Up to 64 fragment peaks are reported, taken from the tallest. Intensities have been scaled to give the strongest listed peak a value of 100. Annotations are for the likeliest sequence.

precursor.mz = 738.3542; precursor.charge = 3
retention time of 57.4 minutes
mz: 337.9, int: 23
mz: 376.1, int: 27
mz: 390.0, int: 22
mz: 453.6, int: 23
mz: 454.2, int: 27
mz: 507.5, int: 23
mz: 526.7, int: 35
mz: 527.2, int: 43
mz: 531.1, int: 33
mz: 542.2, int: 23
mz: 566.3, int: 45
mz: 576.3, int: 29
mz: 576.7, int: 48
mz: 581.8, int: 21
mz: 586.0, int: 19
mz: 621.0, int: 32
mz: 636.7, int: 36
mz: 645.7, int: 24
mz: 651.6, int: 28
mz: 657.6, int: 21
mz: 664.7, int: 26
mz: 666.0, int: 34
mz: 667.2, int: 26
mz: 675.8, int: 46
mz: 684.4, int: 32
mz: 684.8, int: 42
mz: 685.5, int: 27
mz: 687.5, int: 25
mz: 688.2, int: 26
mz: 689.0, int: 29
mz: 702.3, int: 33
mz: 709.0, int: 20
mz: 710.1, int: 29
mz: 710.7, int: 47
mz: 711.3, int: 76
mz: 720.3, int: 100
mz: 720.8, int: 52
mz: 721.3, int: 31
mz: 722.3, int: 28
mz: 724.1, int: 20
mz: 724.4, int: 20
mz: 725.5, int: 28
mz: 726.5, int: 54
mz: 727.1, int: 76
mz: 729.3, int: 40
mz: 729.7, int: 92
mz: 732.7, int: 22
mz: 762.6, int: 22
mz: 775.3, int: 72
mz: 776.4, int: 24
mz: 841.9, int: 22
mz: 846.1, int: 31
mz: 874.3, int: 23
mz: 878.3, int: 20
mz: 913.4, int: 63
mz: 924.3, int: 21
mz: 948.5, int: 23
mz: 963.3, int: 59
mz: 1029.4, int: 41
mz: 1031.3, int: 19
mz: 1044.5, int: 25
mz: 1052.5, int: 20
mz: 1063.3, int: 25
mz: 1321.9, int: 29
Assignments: 531.1 = y5 | 775.3 = y7 +DE | 846.1 = y8 +A | 645.7 = y12++ | 724.1 = b3 +[TMTpro]-C[Carbamidomethyl]C[Carbamidomethyl]V | 924.3 = b5 +TV | 1052.5 = b6 +Q | 684.8 = b9++ +VDT | 720.3 = b10++ +A | 841.9 = b12++ +DE | 913.4 = b14++ +AA | 776.4 = y7 13C
Rank 1: [TMTpro]-C[Carbamidomethyl]C[Carbamidomethyl]VTVQVDTADEAAVDR, probability 0.90
Modifications: a TMTpro tag on the N-terminus, carbamidomethylation on C1 and carbamidomethylation on C2
Theoretical neutral mass: 2212.0425 Da
Explained intensity: 21%
Cleavages seen: 7 of 16
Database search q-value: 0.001
Neutral mass: 2212.041 Da

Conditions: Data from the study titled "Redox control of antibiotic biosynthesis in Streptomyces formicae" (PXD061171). Source organism: Streptomyces formicae. The sample: material: whole-cell biomass; medium: SFM agar; time: 5 days growth. Protease: trypsin. Which instrument and fragmentation? Orbitrap Eclipse and CID. Fragment masses are of low resolution, good to about 0.5 m/z.